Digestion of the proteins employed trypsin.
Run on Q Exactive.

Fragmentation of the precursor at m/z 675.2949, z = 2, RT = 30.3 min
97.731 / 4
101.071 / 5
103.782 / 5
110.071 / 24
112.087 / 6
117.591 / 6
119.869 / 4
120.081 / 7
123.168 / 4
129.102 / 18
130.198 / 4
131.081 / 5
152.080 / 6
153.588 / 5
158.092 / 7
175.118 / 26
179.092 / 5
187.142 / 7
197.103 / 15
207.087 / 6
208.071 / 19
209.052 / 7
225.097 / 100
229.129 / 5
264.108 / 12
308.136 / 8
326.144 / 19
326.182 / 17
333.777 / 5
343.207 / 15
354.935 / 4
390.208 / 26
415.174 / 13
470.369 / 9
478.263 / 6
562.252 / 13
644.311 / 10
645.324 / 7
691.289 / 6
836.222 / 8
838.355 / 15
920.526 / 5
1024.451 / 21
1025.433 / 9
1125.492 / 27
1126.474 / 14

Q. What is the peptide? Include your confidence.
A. SHTWFEGDGSAR
Confidence in the match: firm, 99%
Alternatives: none close

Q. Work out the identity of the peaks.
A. H immonium = 110.071; R-NH3 immonium = 112.087; F immonium = 120.081; y1-NH3 = 158.092; y1 = 175.118; a2 = 197.103; b2-H2O = 207.087; b2 = 225.097; y2-NH3 = 229.129; b3-H2O = 308.136; b3 = 326.144; y4 = 390.208; y6 = 562.252; y7 = 691.289; y8 = 838.355; y9 = 1024.451; y10 = 1125.492

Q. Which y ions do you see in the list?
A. y1, y4, y6, y7, y8, y9 and y10.

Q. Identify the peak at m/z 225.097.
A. m/z 225.097 is identified as b2, representing the first 2 residues (SH), charge 1+.

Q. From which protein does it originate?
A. histidine kinase (NITMOv2_0173, A0A0K2G6N9), residues 518 to 529.

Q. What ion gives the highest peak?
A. The ion at m/z 225.097 is b2, corresponding to the first 2 residues (SH), charge 1+.